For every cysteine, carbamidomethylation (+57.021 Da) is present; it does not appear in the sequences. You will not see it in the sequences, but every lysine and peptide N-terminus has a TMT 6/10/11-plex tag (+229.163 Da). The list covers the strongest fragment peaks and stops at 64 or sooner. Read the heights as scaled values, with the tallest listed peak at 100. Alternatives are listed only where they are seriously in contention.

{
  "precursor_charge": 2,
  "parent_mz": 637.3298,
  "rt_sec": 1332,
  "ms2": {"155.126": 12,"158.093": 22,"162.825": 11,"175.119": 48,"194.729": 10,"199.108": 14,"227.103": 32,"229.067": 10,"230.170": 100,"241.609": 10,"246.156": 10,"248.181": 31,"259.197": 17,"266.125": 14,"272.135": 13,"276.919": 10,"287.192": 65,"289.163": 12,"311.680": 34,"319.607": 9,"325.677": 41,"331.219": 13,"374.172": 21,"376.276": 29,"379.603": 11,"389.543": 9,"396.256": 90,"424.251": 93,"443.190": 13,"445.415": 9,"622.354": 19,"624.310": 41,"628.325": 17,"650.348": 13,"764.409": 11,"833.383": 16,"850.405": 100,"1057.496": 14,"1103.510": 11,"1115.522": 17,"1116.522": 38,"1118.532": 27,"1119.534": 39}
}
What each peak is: y1 +R 175.119, y2 +N 289.163, y5 +FST 624.310, y7 +PE 850.405, b1 +G 287.192, b2 +H 424.251, b4 +PE 650.348, b4++ 325.677, y1-NH3 158.093, y2-NH3 272.135, y7-NH3 833.383, a1 259.197, a2 396.256, a4 622.354, precursor-H2O++ 628.325, PE-CO internal 199.108, PE internal 227.103, PEF internal 374.172, cleaved tag 230.170
Top hit: GHPEFSTNR
Estimated probability: 0.99
Other candidates: none close
Modified residues: only the fixed ones | Bond coverage: 5 of 8 | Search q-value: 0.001 | Protein: Ubiquitin carboxyl-terminal hydrolase 5 (Usp5, P56399) | Precursor neutral mass: 1272.645 Da | Stretches of unproven order: P3-E4, F5-T7

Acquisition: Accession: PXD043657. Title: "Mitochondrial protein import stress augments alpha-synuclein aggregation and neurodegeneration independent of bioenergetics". The material is from Mus musculus. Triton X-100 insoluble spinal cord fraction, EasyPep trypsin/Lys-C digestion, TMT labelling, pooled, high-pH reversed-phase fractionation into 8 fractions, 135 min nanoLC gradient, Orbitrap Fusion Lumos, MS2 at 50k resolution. Sample conditions: material: spinal cord, Triton X-100 insoluble fraction; extract: 0.5% Triton X-100 insoluble fraction. Digestion of the proteins employed trypsin. Data were collected on Orbitrap Fusion Lumos.